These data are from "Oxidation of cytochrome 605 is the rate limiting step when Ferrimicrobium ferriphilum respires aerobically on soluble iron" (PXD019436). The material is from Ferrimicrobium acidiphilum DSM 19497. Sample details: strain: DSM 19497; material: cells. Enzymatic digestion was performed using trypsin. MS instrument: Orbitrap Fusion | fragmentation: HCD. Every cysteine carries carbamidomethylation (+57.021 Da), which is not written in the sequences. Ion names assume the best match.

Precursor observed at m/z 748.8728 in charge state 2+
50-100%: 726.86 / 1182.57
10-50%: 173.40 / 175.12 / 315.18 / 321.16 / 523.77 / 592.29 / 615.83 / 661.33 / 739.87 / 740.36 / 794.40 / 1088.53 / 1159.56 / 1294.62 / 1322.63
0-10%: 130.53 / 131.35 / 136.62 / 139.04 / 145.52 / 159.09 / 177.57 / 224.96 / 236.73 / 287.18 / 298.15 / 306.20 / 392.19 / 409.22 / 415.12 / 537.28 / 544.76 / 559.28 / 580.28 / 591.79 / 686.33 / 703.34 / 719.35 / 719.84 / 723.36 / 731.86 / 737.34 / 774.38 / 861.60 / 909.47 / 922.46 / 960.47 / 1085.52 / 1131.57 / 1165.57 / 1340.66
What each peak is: y1 +R (175.12); y3 +AY (409.22); y4 +Q (537.28); y5 +W (723.36); y6 +A (794.40); y7 +Q (922.46); y8 +Y (1085.52); y9 +P (1182.57); y9++ (591.79); b3 +TGR (315.18); b6 +PYQ (703.34); b7 +A (774.38); b8 +W (960.47); b9 +Q (1088.53); b9++ (544.76); b10 +A (1159.56); b10++ (580.28); b11 +Y (1322.63); y2-NH3 (321.16); y3-NH3 (392.19); y10-NH3++ (661.33); b3-NH3 (298.15); b6-NH3 (686.33); a3 (287.18); a10 (1131.57); a11 (1294.62); parent-H2O++ (739.87); parent-NH3++ (740.36); imm W (159.09)
Call: TGRPYQAWQAYR (prob. 0.99)
Mods: none
Matched intensity: 63%
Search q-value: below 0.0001
Source protein: SPBc2 prophage-derived glycosyltransferase SunS (sunS1, A0A0D8FWE2)
Protein's organism: Ferrimicrobium acidiphilum
Residues the ladder does not order: T1-R3